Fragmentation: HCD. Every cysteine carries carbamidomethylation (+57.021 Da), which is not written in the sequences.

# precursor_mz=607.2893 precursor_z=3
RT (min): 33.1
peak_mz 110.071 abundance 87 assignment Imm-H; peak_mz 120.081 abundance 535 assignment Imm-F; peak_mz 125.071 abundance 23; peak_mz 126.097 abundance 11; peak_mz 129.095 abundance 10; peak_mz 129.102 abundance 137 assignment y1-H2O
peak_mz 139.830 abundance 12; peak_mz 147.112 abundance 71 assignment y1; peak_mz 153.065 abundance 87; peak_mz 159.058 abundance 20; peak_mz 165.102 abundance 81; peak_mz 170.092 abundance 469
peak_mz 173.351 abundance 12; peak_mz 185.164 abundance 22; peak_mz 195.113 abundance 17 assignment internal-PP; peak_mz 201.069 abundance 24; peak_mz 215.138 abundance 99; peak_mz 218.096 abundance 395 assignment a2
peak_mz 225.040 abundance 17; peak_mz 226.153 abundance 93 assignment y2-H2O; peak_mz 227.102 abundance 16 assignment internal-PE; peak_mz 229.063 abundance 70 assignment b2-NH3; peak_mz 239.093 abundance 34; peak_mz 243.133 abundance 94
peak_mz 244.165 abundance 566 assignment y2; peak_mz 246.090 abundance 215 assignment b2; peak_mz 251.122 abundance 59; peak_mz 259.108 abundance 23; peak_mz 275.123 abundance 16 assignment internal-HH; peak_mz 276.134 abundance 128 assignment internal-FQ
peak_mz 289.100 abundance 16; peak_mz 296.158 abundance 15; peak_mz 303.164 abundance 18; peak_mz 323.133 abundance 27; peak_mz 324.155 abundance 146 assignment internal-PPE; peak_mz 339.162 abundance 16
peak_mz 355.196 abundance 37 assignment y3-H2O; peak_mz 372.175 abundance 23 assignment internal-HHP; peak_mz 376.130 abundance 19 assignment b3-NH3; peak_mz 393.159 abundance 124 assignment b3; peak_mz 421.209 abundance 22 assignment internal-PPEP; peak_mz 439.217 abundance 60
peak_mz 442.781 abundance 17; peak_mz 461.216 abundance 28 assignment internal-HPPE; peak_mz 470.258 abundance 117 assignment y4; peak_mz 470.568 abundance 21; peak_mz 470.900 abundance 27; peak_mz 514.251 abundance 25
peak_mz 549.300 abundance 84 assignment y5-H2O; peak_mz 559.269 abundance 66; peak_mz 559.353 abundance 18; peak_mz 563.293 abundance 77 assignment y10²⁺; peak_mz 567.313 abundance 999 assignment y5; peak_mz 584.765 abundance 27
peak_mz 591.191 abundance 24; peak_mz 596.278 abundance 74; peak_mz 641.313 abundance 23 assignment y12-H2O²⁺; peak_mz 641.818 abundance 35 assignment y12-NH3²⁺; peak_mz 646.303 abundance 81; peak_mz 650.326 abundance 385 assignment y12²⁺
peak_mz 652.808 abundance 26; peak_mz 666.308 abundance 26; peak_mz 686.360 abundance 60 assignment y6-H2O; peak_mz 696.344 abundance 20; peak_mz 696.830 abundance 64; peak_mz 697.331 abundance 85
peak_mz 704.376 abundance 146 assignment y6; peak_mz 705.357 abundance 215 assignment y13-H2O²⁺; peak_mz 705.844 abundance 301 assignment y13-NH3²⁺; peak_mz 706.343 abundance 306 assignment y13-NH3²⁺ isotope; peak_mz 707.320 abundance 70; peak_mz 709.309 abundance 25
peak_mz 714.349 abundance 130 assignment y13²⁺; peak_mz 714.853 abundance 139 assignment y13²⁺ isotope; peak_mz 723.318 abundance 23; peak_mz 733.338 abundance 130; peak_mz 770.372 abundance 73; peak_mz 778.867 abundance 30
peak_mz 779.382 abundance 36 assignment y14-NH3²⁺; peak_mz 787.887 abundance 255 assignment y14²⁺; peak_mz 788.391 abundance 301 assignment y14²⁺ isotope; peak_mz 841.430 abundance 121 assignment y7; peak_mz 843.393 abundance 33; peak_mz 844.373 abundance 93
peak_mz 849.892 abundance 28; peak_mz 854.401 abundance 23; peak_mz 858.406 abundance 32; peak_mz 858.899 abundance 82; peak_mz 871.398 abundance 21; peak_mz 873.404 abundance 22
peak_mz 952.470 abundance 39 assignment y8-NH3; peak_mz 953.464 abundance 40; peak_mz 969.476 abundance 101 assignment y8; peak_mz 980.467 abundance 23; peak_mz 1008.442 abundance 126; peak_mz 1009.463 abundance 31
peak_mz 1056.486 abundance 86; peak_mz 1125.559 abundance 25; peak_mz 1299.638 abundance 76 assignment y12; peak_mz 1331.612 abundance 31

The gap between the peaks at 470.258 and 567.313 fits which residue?
The gap is 97.055, which matches proline (P), residue mass 97.053.

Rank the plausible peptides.
#1 NMFQSSGVQHHPPEPK: 0.99

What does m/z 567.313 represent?
At m/z 567.313: y5, corresponding to the last 5 residues (PPEPK), charge 1+.

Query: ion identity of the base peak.
m/z 567.313: y5, the last 5 residues (PPEPK), charge 1+.

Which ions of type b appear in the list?
b2 and b3.

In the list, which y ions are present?
y1, y2, y4, y5, y6, y7, y8, y10, y12, y13 and y14.